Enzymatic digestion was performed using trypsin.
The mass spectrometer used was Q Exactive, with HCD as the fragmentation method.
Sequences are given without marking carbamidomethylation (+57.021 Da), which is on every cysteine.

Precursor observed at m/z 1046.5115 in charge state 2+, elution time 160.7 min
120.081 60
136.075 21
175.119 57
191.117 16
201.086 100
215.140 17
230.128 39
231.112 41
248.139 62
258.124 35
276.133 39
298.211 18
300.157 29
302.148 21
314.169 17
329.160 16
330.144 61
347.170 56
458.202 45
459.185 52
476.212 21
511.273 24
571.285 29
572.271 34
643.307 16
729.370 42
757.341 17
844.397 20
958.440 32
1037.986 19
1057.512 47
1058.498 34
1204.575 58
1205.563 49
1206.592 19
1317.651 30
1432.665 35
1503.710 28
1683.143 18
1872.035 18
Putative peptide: QFAELADLFVNDAFGAAHR (confidence 99%)
Mods: none; Mass error: -4.3 ppm; Share of listed intensity explained: 76%; Backbone bonds with an ion: 13 of 18; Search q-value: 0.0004
Marked peaks: 201.086 [internal AE] | 248.139 [a(2)+] | 330.144 [b(3)-NH3+] | 120.081 [imm(F)] | 1204.575 [y(11)+] | 175.119 [y(1)+] | 347.170 [b(3)+] | 459.185 [b(4)-NH3+] | 1057.512 [y(10)+] | 458.202 [b(4)-H2O+] | 729.370 [y(7)+] | 276.133 [b(2)+] | 258.124 [b(2)-H2O+] | 1432.665 [y(13)+] | 572.271 [b(5)-NH3+] | 958.440 [y(9)+] | 1317.651 [y(12)+] | 571.285 [b(5)-H2O+] | 1503.710 [y(14)+] | 511.273 [y(5)+] | 476.212 [b(4)+] | 844.397 [y(8)+] | 1037.986 [prec-NH3++] | 757.341 [b(7)-H2O+] | 314.169 [internal AEL] | 643.307 [b(6)-NH3+] | 329.160 [b(3)-H2O+]